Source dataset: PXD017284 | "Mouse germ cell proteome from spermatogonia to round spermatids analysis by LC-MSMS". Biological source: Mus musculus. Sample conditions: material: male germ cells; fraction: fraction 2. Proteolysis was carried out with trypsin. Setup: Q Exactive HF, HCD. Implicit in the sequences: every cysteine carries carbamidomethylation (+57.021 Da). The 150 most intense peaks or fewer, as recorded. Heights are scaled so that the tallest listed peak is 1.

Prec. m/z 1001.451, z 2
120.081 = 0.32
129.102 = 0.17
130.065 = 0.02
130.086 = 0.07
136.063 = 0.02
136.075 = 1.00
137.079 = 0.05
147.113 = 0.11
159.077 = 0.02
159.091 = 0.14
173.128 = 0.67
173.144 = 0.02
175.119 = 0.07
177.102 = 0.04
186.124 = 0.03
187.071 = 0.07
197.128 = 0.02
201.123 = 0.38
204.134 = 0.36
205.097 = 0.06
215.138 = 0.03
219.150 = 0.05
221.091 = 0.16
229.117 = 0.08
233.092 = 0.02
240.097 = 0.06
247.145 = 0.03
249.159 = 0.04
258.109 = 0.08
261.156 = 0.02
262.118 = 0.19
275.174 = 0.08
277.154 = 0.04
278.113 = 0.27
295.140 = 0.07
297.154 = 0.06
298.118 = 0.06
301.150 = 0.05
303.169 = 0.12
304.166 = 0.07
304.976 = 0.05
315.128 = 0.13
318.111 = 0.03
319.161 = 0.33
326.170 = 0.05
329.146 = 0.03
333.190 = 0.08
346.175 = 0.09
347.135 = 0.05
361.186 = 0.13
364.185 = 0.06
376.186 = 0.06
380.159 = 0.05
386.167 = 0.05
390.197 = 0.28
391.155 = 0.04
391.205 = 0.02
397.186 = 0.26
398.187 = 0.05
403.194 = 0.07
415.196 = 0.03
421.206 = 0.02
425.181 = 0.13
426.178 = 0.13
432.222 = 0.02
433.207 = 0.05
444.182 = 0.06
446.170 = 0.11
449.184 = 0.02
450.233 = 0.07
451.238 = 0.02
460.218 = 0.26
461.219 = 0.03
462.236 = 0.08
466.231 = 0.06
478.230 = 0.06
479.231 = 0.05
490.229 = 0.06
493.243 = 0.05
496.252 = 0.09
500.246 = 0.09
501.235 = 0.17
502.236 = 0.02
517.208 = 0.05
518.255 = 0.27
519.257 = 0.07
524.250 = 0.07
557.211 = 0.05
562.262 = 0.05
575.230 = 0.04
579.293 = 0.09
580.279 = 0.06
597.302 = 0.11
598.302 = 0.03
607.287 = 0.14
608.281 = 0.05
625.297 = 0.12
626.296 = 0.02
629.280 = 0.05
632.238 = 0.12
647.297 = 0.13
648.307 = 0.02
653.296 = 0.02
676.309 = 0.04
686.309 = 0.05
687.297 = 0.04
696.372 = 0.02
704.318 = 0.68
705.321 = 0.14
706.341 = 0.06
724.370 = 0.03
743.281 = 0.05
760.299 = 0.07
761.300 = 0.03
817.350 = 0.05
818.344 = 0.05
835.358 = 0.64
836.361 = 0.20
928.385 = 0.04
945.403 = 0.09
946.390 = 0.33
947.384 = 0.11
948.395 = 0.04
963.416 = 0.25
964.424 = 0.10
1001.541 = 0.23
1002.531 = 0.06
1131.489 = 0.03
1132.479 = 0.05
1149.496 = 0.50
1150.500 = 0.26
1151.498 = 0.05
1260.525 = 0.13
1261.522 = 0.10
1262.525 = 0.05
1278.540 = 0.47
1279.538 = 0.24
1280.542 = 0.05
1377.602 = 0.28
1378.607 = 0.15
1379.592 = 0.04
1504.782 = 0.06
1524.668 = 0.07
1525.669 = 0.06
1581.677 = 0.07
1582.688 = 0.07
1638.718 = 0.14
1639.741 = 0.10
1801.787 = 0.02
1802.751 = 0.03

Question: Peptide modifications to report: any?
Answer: No, none.

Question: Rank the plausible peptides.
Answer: SLYGGFVEWQMGEQADGK
Confidence: firm

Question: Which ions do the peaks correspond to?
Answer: 120.081 immonium F; 129.102 y1-H2O; 130.086 y1-NH3; 136.075 immonium Y; 137.079 immonium Y iso1; 147.113 y1; 159.077 internal GE-CO; 159.091 immonium W; 173.128 a2; 177.102 internal GF-CO; 186.124 y2-H2O; 187.071 internal GE; 201.123 b2; 204.134 y2; 205.097 internal GF; 219.150 internal FV-CO; 221.091 internal YG; 229.117 internal VE; 240.097 internal EQ-H2O; 247.145 internal FV; 249.159 internal LY-CO; 258.109 internal EQ; 262.118 internal GGF; 277.154 internal LY; 278.113 internal YGG; 301.150 y3-H2O; 304.166 internal GFV; 315.128 internal GEQ; 318.111 internal MGE; 319.161 y3; 329.146 internal EQA; 346.175 b3-H2O; 361.186 internal GGFV; 364.185 b3; 376.186 internal FVE; 386.167 internal GEQA; 390.197 y4; 397.186 internal VEW-H2O; 398.187 internal VEW-H2O iso1; 403.194 b4-H2O; 415.196 internal VEW; 421.206 b4; 425.181 internal YGGF; 433.207 internal GFVE; 446.170 internal QMGE; 450.233 a5; 451.238 a5 iso1; 460.218 b5-H2O; 461.219 b5-H2O iso1; 478.230 b5; 500.246 y5-H2O; 518.255 y5; 519.257 y5 iso1; 562.262 internal FVEW; 575.230 internal EWQM; 597.302 a6; 598.302 a6 iso1; 607.287 b6-H2O; 625.297 b6; 626.296 b6 iso1; 647.297 y6; 648.307 y6 iso1; 686.309 y7-H2O; 687.297 y7-NH3; 696.372 a7; 704.318 y7; 705.321 y7 iso1; 724.370 b7; 817.350 y8-H2O; 835.358 y8; 836.361 y8 iso1; 945.403 y9-H2O; 946.390 y9-NH3; 963.416 y9; 964.424 y9 iso1; 1131.489 y10-H2O; 1132.479 y10-NH3; 1149.496 y10; 1150.500 y10 iso1; 1151.498 y10 iso2; 1260.525 y11-H2O; 1261.522 y11-H2O iso1; 1262.525 y11-H2O iso2; 1278.540 y11; 1279.538 y11 iso1; 1280.542 y11 iso2; 1377.602 y12; 1378.607 y12 iso1; 1524.668 y13; 1525.669 y13 iso1; 1638.718 y15; 1801.787 y16

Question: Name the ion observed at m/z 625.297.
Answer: Assignment for m/z 625.297: b6, i.e. the first 6 residues (SLYGGF), charge 1+.

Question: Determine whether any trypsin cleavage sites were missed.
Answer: It has none.

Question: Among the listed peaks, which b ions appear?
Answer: b2, b3, b4, b5, b6 and b7.